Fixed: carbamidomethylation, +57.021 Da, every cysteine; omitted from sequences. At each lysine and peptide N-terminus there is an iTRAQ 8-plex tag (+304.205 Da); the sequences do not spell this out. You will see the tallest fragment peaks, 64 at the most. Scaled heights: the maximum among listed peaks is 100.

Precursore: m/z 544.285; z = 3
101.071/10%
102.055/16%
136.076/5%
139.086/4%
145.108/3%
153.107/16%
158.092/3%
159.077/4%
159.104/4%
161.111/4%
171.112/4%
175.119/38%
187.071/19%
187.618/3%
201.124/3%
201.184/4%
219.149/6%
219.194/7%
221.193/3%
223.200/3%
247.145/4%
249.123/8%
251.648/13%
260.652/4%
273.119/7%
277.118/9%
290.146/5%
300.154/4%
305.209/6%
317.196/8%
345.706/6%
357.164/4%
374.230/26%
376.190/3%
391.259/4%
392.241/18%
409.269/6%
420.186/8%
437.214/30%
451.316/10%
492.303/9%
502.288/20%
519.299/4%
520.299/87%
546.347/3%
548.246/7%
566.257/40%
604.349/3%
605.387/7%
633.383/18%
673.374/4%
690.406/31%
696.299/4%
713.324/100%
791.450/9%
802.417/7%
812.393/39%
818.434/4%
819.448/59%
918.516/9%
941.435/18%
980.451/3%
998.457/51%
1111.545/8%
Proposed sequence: SQLGEVFEFDR
Confidence: 99%
Mods: only the fixed ones | Elemental formula: C66[13C]7H111N18[15N]O23 | Monoisotopic mass: 1629.8305 Da | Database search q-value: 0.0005 | Protein: Photosystem II CP47 reaction center protein (psbB, A0A6B9XNA4) | Protein's organism: Phaeodactylum tricornutum | Order not shown by the fragments: none
Peak labels:
101.071	imm. Q
102.055	imm. E
158.092	y1-NH3
159.077	internal-GE-CO
171.112	internal-LG
175.119	y1
187.071	internal-GE
219.149	internal-VF-CO
247.145	internal-VF
249.123	internal-FE-CO
273.119	y2-NH3
277.118	internal-FE
290.146	y2
300.154	internal-LGE
357.164	y5 2+
392.241	b1
420.186	y3-NH3
437.214	y3
492.303	a2
502.288	b2-H2O
520.299	b2
548.246	y4-H2O
566.257	y4
605.387	a3
633.383	b3
673.374	b4-NH3
690.406	b4
696.299	y5-NH3
713.324	y5
791.450	a5
802.417	b5-NH3
812.393	y6
819.448	b5
918.516	b6
941.435	y7
980.451	y8-H2O
998.457	y8
1111.545	y9

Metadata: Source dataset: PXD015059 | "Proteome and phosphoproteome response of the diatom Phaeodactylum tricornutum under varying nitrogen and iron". The sample comes from Phaeodactylum tricornutum. Conditions of this sample: material: cells. The protease used was trypsin. Mass spectrometer: LTQ Orbitrap Velos.